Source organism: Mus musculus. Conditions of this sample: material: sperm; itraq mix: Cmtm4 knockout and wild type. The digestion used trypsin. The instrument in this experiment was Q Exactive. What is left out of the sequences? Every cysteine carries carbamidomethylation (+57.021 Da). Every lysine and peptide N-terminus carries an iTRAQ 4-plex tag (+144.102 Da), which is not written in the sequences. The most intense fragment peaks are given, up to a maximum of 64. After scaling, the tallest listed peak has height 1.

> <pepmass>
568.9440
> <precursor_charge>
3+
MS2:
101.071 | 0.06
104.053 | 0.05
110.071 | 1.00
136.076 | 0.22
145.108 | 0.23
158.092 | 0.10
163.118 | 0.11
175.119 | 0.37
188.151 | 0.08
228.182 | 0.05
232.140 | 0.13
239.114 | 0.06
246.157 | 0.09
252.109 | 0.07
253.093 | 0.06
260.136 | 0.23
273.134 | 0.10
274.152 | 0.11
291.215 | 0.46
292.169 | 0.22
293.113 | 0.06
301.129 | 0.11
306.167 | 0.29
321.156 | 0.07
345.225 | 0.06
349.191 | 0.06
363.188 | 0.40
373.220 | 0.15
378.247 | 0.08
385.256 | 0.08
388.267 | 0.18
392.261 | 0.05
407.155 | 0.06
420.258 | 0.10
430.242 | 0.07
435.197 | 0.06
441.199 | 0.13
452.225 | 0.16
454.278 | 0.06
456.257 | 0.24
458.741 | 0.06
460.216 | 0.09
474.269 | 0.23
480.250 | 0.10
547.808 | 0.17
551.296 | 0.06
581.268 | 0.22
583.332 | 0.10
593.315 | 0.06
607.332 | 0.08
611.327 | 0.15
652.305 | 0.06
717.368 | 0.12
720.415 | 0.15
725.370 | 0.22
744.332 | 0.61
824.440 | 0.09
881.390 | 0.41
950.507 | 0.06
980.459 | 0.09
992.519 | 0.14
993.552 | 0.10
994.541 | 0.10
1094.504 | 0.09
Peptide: DITHNVHYENYR, probability 99%
Modified residues: only the fixed ones
Molecular formula: C72[13C]3H109N22[15N]O23
Precursor mass error: -2.1 ppm
Share of listed intensity explained: 67%
Bonds covered: 10 of 11
Interpreted peaks:
y1 175.119
y3 452.225
y4 581.268
y5 744.332
y6 881.390
y6^2 441.199
y7 980.459
y8 1094.504
b1 260.136
b2 373.220
b3 474.269
b4 611.327
b4^2 306.167
b5 725.370
b5^2 363.188
b6 824.440
y1-17 158.092
y2-17 321.156
y3-17 435.197
b3-18 456.257
b4-18 593.315
a1 232.140
a2 345.225
a4 583.332
internal-TH 239.114
internal-HN 252.109
internal-HY-28 273.134
internal-YE 293.113
internal-HY 301.129
internal-YEN 407.155
immonium H 110.071
immonium Y 136.076
whole tag 145.108